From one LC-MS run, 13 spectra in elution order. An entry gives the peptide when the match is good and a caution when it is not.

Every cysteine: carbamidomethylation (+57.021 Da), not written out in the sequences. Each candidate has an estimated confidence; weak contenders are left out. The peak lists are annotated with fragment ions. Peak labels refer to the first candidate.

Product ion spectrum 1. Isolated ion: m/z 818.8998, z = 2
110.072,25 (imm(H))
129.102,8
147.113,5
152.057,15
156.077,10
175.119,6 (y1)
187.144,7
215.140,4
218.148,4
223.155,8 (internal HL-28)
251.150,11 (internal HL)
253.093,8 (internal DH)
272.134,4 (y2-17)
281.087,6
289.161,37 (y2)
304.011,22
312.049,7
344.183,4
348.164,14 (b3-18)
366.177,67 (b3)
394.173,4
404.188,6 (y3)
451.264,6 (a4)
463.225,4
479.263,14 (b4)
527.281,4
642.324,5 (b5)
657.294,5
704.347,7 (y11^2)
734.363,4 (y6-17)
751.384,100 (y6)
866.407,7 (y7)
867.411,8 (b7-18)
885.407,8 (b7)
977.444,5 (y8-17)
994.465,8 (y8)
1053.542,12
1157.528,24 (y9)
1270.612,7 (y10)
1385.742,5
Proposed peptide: IDHLYQDPHIDNR picked at isotope +1
How sure: secure, 99%
Explained intensity: 75%
Bond coverage: 9 of 12
From protein: GDP-mannose 4,6-dehydratase (gmd, A0AAI8MMV8)

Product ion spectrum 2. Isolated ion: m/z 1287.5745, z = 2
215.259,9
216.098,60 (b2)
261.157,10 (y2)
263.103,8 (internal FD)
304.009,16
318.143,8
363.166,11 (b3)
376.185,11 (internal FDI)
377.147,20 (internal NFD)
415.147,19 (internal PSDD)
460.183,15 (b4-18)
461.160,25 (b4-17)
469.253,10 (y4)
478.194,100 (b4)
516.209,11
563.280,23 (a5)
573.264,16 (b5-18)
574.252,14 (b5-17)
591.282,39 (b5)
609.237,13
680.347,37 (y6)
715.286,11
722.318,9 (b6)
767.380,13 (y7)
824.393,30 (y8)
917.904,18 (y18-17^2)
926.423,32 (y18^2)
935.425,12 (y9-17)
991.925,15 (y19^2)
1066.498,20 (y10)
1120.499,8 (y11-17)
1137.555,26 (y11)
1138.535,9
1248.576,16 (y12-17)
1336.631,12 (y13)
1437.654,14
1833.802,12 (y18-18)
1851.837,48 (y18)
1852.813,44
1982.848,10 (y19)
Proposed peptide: TNFDIMPSDDTAQANQGSPNHANK picked at isotope +1
How sure: secure, 99%
Explained intensity: 84%
Bond coverage: 13 of 23
From protein: Lysine--tRNA ligase (lysS, A0AAI8MIZ1)

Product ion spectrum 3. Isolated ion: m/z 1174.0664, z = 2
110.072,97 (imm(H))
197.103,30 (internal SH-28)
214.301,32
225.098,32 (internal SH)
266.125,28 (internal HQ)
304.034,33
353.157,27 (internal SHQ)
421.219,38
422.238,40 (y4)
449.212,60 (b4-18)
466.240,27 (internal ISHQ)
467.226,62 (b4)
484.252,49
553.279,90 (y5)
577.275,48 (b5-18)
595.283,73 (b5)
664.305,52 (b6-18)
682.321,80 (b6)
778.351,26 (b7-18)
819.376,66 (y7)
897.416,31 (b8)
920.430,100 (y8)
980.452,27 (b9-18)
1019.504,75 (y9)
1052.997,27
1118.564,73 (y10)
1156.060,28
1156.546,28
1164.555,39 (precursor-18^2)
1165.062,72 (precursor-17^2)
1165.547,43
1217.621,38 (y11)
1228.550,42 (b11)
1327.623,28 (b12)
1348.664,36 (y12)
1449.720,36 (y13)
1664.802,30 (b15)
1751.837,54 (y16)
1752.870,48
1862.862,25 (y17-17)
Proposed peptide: EISHQSNTTMVVVTHEMGFAK picked at isotope +1
How sure: secure, 99%
Explained intensity: 83%
Bond coverage: 13 of 20
From protein: Probable ABC transporter ATP-binding protein PEB1C (glnQ, A0AAI8QGY6)

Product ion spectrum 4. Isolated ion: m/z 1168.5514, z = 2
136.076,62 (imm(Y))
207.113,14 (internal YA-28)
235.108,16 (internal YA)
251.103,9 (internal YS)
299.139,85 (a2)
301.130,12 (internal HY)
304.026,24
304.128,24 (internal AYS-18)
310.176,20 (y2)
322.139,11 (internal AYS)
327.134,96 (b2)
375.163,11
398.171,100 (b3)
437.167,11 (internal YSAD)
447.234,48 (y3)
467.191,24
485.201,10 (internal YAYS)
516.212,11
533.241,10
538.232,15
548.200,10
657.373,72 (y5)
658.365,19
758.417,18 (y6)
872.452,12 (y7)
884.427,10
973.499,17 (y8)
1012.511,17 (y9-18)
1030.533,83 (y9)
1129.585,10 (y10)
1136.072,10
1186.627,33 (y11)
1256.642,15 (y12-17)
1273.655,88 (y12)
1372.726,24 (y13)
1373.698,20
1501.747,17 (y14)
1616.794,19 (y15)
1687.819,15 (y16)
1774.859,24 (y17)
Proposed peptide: YYAYSADEVSGVGTNTPIHYK picked at isotope +1
How sure: secure, 99%
Explained intensity: 86%
Bond coverage: 17 of 20
From protein: ABC transporter substrate binding protein (HCBAA847_2357, A0AAI8ML67)

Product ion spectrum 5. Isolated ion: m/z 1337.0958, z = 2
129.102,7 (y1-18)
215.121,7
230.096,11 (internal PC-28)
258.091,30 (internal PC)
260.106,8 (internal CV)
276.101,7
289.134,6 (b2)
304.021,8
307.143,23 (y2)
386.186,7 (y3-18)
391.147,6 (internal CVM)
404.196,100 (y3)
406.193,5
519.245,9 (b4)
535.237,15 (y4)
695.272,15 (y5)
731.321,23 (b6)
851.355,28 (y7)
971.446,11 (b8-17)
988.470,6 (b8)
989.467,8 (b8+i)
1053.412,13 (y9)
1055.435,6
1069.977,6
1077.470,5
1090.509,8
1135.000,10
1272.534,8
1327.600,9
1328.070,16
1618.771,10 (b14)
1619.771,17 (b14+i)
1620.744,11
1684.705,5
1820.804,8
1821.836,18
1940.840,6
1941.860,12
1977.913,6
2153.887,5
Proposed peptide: KCVMPDTRPGITFDSDGVCMPCK picked at isotope +2
How sure: probable, 90%
Explained intensity: 68%
Bond coverage: 10 of 22

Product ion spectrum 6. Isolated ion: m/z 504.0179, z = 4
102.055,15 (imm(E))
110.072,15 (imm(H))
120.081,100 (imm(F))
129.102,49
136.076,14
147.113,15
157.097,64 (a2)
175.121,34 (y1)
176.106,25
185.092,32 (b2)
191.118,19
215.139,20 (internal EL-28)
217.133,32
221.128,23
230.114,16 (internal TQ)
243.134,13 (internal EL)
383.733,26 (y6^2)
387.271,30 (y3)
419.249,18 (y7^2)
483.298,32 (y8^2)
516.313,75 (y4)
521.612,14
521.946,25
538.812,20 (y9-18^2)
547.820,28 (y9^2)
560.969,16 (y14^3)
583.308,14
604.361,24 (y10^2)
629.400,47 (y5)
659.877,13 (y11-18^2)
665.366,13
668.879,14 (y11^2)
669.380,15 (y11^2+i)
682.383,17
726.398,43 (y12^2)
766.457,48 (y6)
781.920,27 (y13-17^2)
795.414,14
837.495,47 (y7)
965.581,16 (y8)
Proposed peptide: SPFTQDELEKAHIEVLR picked at isotope +1
How sure: secure, 99%
Explained intensity: 76%
Bond coverage: 13 of 16
From protein: Branched-chain-amino-acid aminotransferase (ilvE, A0AAI8MN19)

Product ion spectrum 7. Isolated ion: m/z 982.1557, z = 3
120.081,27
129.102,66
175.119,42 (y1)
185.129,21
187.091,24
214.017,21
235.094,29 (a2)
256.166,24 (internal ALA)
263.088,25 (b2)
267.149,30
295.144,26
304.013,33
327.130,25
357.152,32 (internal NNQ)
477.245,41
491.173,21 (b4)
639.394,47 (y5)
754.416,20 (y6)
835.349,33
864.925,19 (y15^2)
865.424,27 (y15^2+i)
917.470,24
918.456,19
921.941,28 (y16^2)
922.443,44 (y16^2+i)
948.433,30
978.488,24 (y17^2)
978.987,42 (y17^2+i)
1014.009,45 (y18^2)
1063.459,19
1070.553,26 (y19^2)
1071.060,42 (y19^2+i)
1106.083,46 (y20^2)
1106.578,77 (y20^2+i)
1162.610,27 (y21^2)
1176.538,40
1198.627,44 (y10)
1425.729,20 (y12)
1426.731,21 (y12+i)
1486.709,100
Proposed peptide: MMNNQIALAINTSDNLSNKDDTHLIR picked at isotope +2
How sure: secure, 99%
Explained intensity: 57%
Bond coverage: 14 of 25
From protein: Carbamoyl phosphate synthase large chain (carB, A0AAI8QGU9)

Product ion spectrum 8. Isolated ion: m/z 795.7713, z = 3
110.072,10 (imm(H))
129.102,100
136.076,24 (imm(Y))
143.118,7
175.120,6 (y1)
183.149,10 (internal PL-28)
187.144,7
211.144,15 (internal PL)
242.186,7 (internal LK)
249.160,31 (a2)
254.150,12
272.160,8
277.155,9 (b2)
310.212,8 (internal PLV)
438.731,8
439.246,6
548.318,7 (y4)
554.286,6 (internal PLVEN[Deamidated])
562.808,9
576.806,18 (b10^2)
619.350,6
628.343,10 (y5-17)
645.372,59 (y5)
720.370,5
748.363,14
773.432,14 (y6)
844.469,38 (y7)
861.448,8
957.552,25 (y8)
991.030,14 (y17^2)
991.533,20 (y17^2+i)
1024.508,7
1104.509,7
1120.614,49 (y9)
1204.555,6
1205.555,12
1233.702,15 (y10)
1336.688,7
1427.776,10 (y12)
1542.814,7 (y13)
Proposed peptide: YLKPLVEN[Deamidated]GHIYIAQPPLYR
How sure: probable, 95%
Explained intensity: 64%
Bond coverage: 12 of 19
From protein: DNA gyrase subunit B (gyrB, A0AAI8QI99)

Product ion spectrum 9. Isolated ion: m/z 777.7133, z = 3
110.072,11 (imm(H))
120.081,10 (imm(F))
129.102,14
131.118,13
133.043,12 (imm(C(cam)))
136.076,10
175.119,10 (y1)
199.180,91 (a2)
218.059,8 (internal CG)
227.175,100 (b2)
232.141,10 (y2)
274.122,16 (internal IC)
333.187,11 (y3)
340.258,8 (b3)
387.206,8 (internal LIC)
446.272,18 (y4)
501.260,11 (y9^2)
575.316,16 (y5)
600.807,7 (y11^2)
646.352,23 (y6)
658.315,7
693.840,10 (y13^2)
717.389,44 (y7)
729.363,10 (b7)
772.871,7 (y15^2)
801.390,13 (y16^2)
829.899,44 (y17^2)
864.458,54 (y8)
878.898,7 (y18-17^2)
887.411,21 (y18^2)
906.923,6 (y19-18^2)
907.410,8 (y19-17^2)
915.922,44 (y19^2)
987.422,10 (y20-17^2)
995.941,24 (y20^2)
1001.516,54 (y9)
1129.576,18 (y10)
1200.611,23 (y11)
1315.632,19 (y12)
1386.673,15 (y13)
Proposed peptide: ILICGN[Deamidated]GGSAADAQHFAAELTGR picked at isotope +1
How sure: probable, 90%
Explained intensity: 95%
Bond coverage: 20 of 22
From protein: Phosphoheptose isomerase (gmhA, A0AAI8MLJ5)

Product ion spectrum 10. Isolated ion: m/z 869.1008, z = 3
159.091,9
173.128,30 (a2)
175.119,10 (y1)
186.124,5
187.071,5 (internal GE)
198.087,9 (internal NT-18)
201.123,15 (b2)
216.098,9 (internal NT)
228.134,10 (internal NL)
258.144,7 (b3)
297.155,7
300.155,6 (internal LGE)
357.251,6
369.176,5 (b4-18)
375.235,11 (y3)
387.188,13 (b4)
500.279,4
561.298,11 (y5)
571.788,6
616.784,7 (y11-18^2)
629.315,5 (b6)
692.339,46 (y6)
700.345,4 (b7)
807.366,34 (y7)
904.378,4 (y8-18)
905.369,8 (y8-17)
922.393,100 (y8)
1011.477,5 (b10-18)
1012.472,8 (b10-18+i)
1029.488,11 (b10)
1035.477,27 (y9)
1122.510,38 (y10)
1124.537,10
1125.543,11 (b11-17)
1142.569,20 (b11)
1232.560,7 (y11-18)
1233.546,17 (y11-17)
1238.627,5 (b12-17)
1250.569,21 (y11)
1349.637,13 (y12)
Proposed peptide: SLGEIEANTNLLVQSIN[Deamidated]DMGESIR picked at isotope +1
How sure: probable, 90%
Explained intensity: 92%
Bond coverage: 17 of 23

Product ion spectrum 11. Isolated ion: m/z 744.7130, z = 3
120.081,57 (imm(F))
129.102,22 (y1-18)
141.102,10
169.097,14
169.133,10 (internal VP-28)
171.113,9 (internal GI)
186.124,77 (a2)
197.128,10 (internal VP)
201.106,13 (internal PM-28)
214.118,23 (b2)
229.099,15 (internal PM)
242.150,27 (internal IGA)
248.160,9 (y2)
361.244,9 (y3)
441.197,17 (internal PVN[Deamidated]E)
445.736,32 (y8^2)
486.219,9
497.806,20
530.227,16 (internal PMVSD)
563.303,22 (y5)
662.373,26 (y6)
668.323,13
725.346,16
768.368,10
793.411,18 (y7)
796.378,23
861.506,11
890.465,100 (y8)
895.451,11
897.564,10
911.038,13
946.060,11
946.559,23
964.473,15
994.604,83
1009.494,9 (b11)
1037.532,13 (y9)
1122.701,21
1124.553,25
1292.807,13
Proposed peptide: NVPVN[Deamidated]EGGIGAVSFPMVSDLTK
How sure: favoured, 75%

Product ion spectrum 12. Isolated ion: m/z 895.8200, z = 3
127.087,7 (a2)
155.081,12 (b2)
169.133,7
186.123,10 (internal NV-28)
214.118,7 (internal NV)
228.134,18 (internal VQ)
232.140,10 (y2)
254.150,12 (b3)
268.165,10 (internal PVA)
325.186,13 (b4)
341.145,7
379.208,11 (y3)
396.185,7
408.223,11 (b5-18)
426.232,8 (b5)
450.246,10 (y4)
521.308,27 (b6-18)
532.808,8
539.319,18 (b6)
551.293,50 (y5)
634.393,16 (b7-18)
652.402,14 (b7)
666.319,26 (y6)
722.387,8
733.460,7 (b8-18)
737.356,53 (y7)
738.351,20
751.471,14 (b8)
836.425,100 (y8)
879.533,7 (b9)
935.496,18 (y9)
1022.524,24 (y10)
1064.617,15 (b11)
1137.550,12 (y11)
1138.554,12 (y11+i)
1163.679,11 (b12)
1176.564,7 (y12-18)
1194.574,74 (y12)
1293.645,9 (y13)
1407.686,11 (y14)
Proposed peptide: GPVATIIVQQGVLNVGDSVVADTAFGR picked at isotope +2
How sure: secure, 99%
Explained intensity: 92%
Bond coverage: 23 of 26
From protein: Translation initiation factor IF-2 (infB, A0AAI8MKP0)

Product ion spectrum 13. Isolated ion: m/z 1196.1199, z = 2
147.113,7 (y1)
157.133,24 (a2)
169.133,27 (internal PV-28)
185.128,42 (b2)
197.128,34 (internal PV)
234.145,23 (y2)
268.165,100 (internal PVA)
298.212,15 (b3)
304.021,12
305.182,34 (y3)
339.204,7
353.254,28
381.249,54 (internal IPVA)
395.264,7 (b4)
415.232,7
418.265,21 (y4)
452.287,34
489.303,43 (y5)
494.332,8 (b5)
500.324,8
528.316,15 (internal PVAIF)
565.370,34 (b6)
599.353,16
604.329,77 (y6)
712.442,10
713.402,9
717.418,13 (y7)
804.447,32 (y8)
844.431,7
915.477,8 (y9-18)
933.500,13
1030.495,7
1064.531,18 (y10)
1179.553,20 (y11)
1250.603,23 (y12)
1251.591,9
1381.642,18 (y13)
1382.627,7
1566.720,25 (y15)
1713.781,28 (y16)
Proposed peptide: AIIPVAIFGQMADMESIN[Deamidated]AIASK
How sure: secure, 99%
Explained intensity: 81%
Bond coverage: 19 of 22
From protein: Aminotransferase (wlaK, A0AAI8MKR7)

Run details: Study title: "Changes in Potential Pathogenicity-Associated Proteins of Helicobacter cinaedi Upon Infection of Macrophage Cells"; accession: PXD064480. Sampled organism(s): Helicobacter cinaedi CCUG 18818 = ATCC BAA-847. The sample: strain: ATCC BAA-847. Digestion: trypsin. For these measurements the instrument was Q Exactive HF.